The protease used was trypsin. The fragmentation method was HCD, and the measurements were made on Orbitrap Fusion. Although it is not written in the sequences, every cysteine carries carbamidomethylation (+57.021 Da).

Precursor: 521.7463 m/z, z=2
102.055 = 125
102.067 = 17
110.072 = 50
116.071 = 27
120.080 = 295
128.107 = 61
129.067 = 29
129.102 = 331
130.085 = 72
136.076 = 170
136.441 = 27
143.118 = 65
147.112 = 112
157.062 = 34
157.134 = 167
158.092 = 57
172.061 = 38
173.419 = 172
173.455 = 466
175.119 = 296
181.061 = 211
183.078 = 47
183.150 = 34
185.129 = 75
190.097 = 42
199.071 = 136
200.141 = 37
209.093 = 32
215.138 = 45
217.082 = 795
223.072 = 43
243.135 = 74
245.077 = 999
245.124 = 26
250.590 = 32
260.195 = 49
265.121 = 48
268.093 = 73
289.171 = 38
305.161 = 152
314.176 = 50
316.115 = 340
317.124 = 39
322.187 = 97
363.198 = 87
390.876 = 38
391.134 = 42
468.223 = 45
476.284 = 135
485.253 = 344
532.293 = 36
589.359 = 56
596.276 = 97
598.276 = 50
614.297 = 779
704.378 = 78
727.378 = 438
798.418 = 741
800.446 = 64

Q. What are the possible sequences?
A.
#1 DEAIEYFR (prob. 99%)

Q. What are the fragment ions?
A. y_1+ = 175.119; y_2+ = 322.187; y_3+ = 485.253; y_4+ = 614.297; y_5+ = 727.378; y_6+ = 798.418; b_2+ = 245.077; b_3+ = 316.115; y_1-NH3+ = 158.092; y_2-NH3+ = 305.161; y_3-NH3+ = 468.223; y_4-H2O+ = 596.276; a_2+ = 217.082; int(AI-CO) = 157.134; int(AI) = 185.129; int(IE-CO) = 215.138; int(IE) = 243.135; Imm-E = 102.055; Imm-F = 120.080; Imm-Y = 136.076

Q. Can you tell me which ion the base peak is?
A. The identity of the m/z 245.077 peak is b_2+: the first 2 residues (DE), charge 1+.

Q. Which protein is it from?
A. Threonine--tRNA ligase (thrS, Q8RFS6), residues 123 to 130.